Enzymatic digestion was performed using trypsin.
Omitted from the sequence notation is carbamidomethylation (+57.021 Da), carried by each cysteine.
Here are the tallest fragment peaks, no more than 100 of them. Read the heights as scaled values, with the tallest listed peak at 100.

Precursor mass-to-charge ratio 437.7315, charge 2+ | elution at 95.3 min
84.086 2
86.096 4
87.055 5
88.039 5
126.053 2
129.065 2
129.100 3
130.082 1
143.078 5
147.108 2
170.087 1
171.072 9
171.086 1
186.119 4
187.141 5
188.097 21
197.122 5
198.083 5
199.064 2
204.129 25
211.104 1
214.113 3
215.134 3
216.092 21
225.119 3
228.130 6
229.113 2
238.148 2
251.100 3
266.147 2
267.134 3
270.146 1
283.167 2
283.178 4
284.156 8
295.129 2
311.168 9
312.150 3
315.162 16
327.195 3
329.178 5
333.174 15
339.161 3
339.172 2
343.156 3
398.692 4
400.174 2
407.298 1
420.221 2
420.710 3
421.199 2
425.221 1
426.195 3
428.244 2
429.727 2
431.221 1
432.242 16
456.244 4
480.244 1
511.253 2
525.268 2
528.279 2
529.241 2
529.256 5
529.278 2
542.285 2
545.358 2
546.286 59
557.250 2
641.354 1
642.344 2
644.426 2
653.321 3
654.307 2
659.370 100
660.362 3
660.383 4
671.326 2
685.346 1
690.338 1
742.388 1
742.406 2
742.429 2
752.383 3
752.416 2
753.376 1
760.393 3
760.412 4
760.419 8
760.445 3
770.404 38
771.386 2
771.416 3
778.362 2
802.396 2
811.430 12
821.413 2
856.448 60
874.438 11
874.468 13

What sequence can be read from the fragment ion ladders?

For the precursor at m/z 437.7315 in charge state 2+, the neutral mass is 873.448 Da.

From the C-terminus, the y series, with water plus one proton (19.018) as its origin:
y2 204.129: +185.111 = possibly G + K
y3 333.174: +129.045 = E
y4 432.242: +99.068 = V
y5 546.286: +114.044 = N
y6 659.370: +113.084 = L/I
y7 760.419: +101.049 = T
From the last y ion to the intact peptide (MH+): 114.04 = N

With a proton (1.007) as the starting point, the b ladder from the N-terminus reads:
b? 329.178: +328.171 = a stretch that the mass alone does not identify
b? 542.285: +213.107 = possibly G + R, or N + V
b? 671.326: +129.041 = E
Difference between MH+ less water and the last b ion: 185.12 = possibly G + K

Combined: NTLNVE[185.111 Da]. These steps give only the mass of each gap. Each L may be isoleucine.

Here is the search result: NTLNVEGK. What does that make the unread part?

- GK: calculated 185.116, observed 185.111
Peptide mass: 873.456 Da (calculated).

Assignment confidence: near certain, 99%
Identified fragments:
659.37,y6
546.29,y5
204.13,y2
432.24,y4
315.16,y3-H2O
333.17,y3
311.17,b3-H2O
760.42,y7
529.26,y5-NH3
329.18,b3
198.08,b2-H2O
87.06,a1
86.10,immonium L/I
456.24,internal LNVE
312.15,b3-NH3
426.20,b4-NH3
129.10,y1-H2O
653.32,b6-H2O
343.16,internal NVE
428.24,internal TLNV
525.27,b5-NH3
654.31,b6-NH3
642.34,y6-NH3
671.33,b6
528.28,y5-H2O
542.29,b5
742.41,y7-H2O
641.35,y6-H2O
425.22,b4-H2O